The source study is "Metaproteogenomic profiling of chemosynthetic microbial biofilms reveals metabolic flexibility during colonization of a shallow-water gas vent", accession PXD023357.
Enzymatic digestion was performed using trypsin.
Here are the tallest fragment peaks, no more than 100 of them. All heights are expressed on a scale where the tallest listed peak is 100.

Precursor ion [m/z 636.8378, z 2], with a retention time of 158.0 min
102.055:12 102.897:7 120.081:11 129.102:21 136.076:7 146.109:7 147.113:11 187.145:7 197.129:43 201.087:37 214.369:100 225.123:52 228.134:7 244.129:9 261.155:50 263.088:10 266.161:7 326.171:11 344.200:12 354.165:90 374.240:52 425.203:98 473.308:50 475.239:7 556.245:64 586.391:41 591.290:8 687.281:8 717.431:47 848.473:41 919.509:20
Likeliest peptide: [-17.0265]-QLEAMMLVLNK
Conf.: 99%
Modified residues: cyclisation to pyroglutamate on the N-terminus
Calculated mass: 1271.6618 Da
Precursor error: -0.6 ppm
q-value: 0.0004
Ions assigned: y1 = 147.11, y2 = 261.16, y3 = 374.24, y4 = 473.31, y5 = 586.39, y6 = 717.43, y7 = 848.47, y8 = 919.51, b2 = 225.12, b3 = 354.17, b4 = 425.20, b5 = 556.25, b6 = 687.28, y1-H2O = 129.10, y2-NH3 = 244.13, a2 = 197.13, a3 = 326.17, internal EA = 201.09, internal LN = 228.13, internal MM = 263.09, internal MLV = 344.20, internal MMLV = 475.24, imm(E) = 102.06